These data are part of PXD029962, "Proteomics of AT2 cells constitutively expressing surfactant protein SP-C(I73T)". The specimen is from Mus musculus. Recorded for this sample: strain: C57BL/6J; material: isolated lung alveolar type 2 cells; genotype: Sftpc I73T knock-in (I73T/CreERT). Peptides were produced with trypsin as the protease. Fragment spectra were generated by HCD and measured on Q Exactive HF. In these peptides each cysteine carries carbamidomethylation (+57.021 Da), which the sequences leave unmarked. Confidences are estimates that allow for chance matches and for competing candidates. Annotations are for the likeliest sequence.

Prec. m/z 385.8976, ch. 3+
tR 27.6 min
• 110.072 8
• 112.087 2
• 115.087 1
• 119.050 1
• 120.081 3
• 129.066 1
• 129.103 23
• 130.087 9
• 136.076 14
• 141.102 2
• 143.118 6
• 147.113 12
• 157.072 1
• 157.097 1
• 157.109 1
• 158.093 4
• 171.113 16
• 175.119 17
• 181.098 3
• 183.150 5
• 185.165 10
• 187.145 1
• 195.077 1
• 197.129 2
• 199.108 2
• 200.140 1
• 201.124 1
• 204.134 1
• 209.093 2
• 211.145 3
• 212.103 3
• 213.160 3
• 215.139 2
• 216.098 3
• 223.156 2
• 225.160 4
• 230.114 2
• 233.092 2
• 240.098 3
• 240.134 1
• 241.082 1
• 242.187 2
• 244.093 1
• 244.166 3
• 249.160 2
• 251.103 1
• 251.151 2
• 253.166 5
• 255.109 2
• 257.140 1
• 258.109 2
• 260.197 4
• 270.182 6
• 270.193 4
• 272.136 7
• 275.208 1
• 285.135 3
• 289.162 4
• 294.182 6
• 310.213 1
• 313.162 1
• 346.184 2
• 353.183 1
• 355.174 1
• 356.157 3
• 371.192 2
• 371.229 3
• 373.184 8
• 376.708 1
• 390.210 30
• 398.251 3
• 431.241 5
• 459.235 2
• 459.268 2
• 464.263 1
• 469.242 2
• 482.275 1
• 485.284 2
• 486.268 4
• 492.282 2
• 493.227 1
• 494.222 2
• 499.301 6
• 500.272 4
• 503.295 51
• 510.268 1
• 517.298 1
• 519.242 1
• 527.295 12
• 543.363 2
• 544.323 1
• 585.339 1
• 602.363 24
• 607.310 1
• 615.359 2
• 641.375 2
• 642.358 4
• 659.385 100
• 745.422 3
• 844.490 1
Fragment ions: y_1-H2O+ at 129.103 | a_2+ at 171.113 | y_1+ at 147.113 | y_1-NH3+ at 130.087 | b_3-H2O+ at 294.182 | b_2-H2O+ at 181.098 | y_6+ at 745.422 | b_2+ at 199.108 | y_7+ at 844.490 | y_2+ at 275.208
Potential peptides: {"TPLVNENLKK": "90%"}
Modifications: none
Chemical formula: C51H90N14O16
Monoisotopic mass: 1154.6659 Da
Error: +4.4 ppm
Bond coverage: 5 of 9
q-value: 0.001
Precursor neutral mass: 1154.671 Da